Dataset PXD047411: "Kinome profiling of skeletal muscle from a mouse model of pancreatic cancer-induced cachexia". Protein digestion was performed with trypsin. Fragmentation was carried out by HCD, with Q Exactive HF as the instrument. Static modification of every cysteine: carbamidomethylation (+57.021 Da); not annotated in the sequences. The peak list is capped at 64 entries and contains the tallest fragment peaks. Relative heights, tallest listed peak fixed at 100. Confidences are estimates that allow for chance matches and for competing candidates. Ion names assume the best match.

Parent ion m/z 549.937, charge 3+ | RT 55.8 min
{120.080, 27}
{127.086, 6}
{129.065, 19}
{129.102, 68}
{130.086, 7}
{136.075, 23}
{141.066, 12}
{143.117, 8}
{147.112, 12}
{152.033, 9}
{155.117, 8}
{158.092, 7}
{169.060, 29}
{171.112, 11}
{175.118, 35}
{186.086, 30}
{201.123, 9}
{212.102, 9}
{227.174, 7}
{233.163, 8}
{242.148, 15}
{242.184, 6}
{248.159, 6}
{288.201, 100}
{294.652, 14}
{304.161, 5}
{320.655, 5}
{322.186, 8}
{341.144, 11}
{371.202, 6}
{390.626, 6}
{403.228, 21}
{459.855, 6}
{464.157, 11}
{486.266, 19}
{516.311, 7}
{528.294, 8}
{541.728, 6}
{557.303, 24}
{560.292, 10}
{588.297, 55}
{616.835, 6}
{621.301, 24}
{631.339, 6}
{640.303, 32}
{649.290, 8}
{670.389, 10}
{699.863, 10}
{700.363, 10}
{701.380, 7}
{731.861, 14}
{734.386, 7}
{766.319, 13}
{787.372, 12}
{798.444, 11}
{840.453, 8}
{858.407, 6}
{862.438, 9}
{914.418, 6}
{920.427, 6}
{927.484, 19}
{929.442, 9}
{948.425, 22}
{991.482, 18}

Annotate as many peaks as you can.
158.092 a2; 169.060 b2-NH3; 175.118 y1; 186.086 b2; 304.161 y2; 403.228 y3; 486.266 y4-CH4SO; 528.294 y9-CH4SO^2+; 557.303 y5-CH4SO; 560.292 y9^2+; 616.835 y10^2+; 621.301 y5; 670.389 y6-CH4SO; 699.863 y12-CH4SO^2+; 700.363 y12-CH4SO^2+ M+1; 731.861 y12^2+; 734.386 y6; 787.372 y13-NH3^2+; 798.444 y7-CH4SO; 862.438 y7; 914.418 b8; 927.484 y8-CH4SO; 991.482 y8

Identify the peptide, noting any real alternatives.
GQDDLKEQLAM[Oxidation]VER
Confidence: 99%

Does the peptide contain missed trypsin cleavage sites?
Yes, 1: after K6.